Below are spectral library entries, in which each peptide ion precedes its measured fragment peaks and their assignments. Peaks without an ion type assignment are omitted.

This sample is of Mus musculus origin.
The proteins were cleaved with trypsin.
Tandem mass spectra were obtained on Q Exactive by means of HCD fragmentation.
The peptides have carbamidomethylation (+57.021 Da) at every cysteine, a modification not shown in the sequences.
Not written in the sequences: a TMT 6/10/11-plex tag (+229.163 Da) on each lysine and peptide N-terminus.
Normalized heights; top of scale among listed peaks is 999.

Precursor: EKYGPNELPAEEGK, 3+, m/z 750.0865
141.102 116 int PA-CO
169.097 142 int PA
221.095 34 int YG
230.170 790 cleaved tag
298.140 57 int PAE
331.218 48 a1
358.739 47 b2 2+
359.213 70 b1
376.276 238 y1
427.183 34 int PAEE
430.241 47 y6 2+
433.298 479 y2
440.271 97 b3 2+
468.782 136 b4 2+
544.330 53 y3-H2O
562.341 248 y3
574.330 498 b6 2+
638.851 999 b7 2+
673.375 52 y4-H2O
691.382 184 y4
695.393 202 b8 2+
716.476 50 b2
762.421 164 y5
841.462 45 y6-H2O
859.473 703 y6
879.536 46 b3
936.556 50 b4
972.558 40 y7
1147.660 34 b6
1276.694 74 b7
1389.784 38 b8
Reliability: very strong

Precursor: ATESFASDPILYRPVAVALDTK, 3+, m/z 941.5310
112.087 25 immonium R-NH3
120.081 106 immonium F
136.076 104 immonium Y
169.134 52 int PV-CO
183.149 88 int PI-CO
197.129 26 int PV
211.145 107 int PI
230.170 999 cleaved tag
273.213 125 a1
301.207 209 b1
324.228 30 int PIL
374.260 54 a2
376.276 221 y1
402.256 116 b2
477.324 766 y2
503.305 75 a3
531.298 202 b3
592.350 68 y3
600.320 53 b4-H2O
618.330 196 b4
643.393 68 int PILYR
705.436 72 y4
737.403 63 a5
747.388 54 b5-H2O
765.399 151 b5
776.471 73 y5
836.432 92 b6
875.541 25 y6
884.536 26 y14-NH3 2+
893.046 638 y14 2+
1020.482 67 b8-H2O
1021.482 67 b8-H2O 13C
1038.494 556 b8
1142.703 116 y9
1173.635 29 b20 2+
1174.132 75 b20 2+ 13C
Reliability: very strong